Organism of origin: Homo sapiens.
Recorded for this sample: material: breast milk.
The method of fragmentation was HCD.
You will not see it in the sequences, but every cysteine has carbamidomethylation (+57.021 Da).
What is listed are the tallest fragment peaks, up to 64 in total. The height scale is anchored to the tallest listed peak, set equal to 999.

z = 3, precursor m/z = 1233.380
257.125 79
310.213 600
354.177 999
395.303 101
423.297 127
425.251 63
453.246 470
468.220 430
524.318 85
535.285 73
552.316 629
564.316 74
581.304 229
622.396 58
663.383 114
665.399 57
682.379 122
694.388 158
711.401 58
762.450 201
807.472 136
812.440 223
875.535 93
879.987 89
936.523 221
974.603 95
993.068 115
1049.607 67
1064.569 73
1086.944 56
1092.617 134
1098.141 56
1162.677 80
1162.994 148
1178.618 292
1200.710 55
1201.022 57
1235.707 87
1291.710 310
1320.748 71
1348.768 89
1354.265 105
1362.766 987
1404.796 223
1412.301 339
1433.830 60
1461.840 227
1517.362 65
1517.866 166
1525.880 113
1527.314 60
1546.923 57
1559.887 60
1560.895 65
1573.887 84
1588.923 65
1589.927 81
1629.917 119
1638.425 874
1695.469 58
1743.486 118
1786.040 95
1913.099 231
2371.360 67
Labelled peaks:
| m/z | ion |
|---|---|
| 354.177 | y3+ |
| 1362.766 | y24++ |
| 1638.425 | y29++ |
| 552.316 | int PQQVV |
| 310.213 | b3+ |
| 453.246 | int PQQV |
| 468.220 | y4+ |
| 1412.301 | y25++ |
| 1291.710 | y11+ |
| 1178.618 | y10+ |
| 1913.099 | y17+ |
| 581.304 | y5+ |
| 1461.840 | y26++ |
| 1404.796 | y12+ |
| 936.523 | y8+ |
| 1517.866 | y13+ |
| 694.388 | y6+ |
| 807.472 | y7+ |
| 423.297 | b4+ |
| 1629.917 | y29-NH3++ |
| 1743.486 | y31++ |
| 663.383 | int PIPQQV |
| 395.303 | a4+ |
| 974.603 | b9+ |
| 1786.040 | b16+ |
| 875.535 | b8+ |
| 257.125 | y2+ |
| 564.316 | int PIPQQ |
| 1064.569 | y9+ |
| 1517.362 | y27-NH3++ |
| 622.396 | int PVQALL |
Sequence: VLPIPQQVVPYPQRAVPVQALLLNQELLLNPTH (0.99)
Mods: none
Formula: C172H281N45O45
Monoisotopic mass: 3697.1083 Da
Bond coverage: 19 of 32
Source protein: Beta-casein (CSN2, P05814)
Taxon: Homo sapiens
Order taken from the database: V1-L2, P5-Q7, P10-V16, P17-A20, T32-H33